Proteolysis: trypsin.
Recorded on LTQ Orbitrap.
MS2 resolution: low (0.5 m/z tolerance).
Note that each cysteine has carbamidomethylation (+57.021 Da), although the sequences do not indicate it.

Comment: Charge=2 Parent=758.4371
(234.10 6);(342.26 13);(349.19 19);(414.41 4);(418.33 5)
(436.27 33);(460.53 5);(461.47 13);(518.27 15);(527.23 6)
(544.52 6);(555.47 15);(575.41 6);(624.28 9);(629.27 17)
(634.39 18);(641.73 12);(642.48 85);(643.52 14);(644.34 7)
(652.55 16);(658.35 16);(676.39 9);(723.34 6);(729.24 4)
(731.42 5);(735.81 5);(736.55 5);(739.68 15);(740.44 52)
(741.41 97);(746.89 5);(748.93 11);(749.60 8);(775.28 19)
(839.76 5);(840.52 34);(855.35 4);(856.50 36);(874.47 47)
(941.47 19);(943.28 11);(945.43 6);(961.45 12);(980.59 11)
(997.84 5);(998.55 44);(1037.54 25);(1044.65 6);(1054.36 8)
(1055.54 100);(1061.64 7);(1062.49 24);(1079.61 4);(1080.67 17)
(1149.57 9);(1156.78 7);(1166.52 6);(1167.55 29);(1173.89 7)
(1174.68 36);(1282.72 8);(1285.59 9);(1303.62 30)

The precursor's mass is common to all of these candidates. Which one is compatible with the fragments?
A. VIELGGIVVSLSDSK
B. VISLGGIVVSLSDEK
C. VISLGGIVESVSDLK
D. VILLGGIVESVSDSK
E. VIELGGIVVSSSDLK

VIELGGIVVSLSDSK (A). Matched b and y ion counts: 12 for A, 4 for B, 5 for C, 8 for D and 7 for E.

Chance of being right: 0.98
Identified fragments:
y2 234.10
b3 342.26
y3 349.19
y4 436.27
y13 2+ 652.55
prec-H2O 2+ 749.60
y11-NH3 1044.65
y11 1061.64
b11 1080.67
y12-H2O 1156.78
y12 1174.68
b13 1282.72
y13 1303.62